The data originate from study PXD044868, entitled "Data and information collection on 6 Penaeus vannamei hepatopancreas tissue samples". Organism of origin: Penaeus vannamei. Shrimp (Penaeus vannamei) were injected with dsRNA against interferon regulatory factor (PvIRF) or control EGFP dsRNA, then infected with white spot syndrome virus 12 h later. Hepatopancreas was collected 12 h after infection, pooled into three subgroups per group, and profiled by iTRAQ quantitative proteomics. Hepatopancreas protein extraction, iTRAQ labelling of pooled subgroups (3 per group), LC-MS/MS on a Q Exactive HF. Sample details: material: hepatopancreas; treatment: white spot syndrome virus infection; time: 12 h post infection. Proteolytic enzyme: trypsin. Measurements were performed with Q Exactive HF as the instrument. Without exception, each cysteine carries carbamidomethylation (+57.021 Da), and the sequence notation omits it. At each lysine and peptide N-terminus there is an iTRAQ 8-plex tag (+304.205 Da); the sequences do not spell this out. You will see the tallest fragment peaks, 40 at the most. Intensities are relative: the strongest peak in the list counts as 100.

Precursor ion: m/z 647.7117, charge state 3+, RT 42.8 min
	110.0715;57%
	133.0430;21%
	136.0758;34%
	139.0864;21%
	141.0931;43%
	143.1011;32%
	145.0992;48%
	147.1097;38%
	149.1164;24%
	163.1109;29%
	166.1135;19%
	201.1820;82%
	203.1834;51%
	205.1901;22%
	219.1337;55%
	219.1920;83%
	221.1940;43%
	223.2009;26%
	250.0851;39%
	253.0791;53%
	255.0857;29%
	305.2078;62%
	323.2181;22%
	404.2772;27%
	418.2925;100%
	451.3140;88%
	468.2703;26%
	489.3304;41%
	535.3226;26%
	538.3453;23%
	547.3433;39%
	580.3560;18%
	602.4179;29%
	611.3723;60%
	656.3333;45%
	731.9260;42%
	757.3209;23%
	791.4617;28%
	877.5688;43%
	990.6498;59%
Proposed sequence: KLQDQPSGFITV
Match probability: 0.80
Runners-up: other 0.20
Assignments: y2 219.1337 | b4^2+ 547.3433 | b5^2+ 611.3723 | b8^2+ 731.9260 | b4-H2O^2+ 538.3453